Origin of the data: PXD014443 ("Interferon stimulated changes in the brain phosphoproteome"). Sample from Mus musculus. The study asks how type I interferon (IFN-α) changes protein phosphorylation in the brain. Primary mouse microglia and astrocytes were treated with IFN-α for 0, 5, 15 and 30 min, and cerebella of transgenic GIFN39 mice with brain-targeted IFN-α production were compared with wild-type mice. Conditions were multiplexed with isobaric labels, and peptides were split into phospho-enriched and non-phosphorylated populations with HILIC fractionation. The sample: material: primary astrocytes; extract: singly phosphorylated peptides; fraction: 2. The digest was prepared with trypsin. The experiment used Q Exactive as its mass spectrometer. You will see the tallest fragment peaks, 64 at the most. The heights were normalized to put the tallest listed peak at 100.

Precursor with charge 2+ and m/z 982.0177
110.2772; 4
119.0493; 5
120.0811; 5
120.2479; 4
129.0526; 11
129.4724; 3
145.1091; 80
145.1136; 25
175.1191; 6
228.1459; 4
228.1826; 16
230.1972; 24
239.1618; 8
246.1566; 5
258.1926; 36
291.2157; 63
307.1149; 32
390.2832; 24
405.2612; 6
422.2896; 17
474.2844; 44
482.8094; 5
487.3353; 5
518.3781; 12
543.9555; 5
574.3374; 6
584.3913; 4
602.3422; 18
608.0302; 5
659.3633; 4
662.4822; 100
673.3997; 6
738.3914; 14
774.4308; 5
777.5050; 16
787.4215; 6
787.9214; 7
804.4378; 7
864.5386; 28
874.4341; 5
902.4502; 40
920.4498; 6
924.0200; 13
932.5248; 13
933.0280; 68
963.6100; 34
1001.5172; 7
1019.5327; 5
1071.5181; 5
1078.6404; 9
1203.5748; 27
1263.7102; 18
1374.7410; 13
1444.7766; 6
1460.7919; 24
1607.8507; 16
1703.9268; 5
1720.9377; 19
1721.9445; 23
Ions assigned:
| m/z | ion |
|---|---|
| 291.2157 | y1+ +K[iTRAQ4plex] |
| 390.2832 | y2+ +V |
| 662.4822 | y3+ +K[iTRAQ4plex] |
| 777.5050 | y4+ +D |
| 864.5386 | y5+ +S |
| 963.6100 | y6+ +V |
| 1078.6404 | y7+ +D |
| 1263.7102 | y9+ +GQ |
| 258.1926 | b1+ +[iTRAQ4plex]-L |
| 405.2612 | b2+ +F |
| 1374.7410 | y10-NH3+ |
| 1460.7919 | y11-H3PO4+ |
| 1607.8507 | y12-H3PO4+ |
| 804.4378 | y12-H3PO4++ |
| 474.2844 | b3-H3PO4+ |
| 602.3422 | b4-H3PO4+ |
| 659.3633 | b5-H3PO4+ |
| 787.4215 | b6-H3PO4+ |
| 902.4502 | b7-H3PO4+ |
| 1001.5172 | b8-H3PO4+ |
| 1203.5748 | b10-H3PO4+ |
| 738.3914 | b11-H3PO4++ |
| 787.9214 | b12-H3PO4++ |
| 230.1972 | a1+ |
| 933.0280 | precursor-H3PO4++ |
| 120.0811 | immonium F |
| 145.1091 | tag ion |
Ranked matches: {"[iTRAQ4plex]-LFS[Phospho]QGQDVSDK[iTRAQ4plex]VK[iTRAQ4plex]": 0.99}
PTMs: an iTRAQ 4-plex tag on the N-terminus, phosphorylation on S3, an iTRAQ 4-plex tag on K11 and an iTRAQ 4-plex tag on K13; Molecular formula: C75[13C]9H140N20[15N]3O28P; Monoisotopic mass: 1962.0189 Da; Error: +1.0 ppm; Share of listed intensity explained: 72%; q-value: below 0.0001; Protein: Afadin (Afdn, Q9QZQ1); Measured neutral mass: 1962.021 Da; Order taken from the database: S3-Q4, G5-Q6